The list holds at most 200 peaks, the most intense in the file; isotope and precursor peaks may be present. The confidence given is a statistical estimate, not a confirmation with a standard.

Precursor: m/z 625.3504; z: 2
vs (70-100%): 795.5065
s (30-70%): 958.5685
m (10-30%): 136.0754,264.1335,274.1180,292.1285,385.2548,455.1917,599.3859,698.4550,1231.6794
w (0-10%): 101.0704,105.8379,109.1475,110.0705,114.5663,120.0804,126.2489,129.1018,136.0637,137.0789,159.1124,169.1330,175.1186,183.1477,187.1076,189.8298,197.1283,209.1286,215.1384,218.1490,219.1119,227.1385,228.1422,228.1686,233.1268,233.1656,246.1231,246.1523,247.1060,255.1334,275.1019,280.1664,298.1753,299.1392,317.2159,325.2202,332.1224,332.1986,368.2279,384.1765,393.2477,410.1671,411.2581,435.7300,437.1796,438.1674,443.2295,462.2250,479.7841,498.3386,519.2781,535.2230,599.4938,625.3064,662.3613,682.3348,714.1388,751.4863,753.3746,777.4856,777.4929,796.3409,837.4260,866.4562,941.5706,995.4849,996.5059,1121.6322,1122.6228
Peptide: QYYPVTIPLR, very high
Precursor error: -0.3 ppm; Bond coverage: 8 of 9; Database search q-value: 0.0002; Measured neutral mass: 1248.686 Da; Residues the ladder does not order: P8-L9
Ions assigned:
y1+ 175.1186
y3+ 385.2548
y4+ 498.3386
y5+ 599.3859
y6+ 698.4550
y7+ 795.5065
y8+ 958.5685
y8++ 479.7841
y9+ 1121.6322
b2+ 292.1285
b3+ 455.1917
y3-NH3+ 368.2279
y7-H2O+ 777.4929
b2-H2O+ 274.1180
b2-NH3+ 275.1019
b3-H2O+ 437.1796
b3-NH3+ 438.1674
b4-NH3+ 535.2230
a1+ 101.0704
a2+ 264.1335
int. PV-CO 169.1330
int. PV 197.1283
int. TI 215.1384
int. PVT-H2O 280.1664
int. PVT 298.1753
int. PVTI 411.2581
immonium Y 136.0754
immonium Y 13C 137.0789

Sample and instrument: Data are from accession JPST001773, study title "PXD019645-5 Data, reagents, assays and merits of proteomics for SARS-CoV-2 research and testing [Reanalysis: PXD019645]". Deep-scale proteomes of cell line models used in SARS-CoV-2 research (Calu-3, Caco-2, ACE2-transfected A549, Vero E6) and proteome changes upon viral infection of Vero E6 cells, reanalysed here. Enzyme used for proteolysis: trypsin. The spectra were recorded on Orbitrap Fusion Lumos.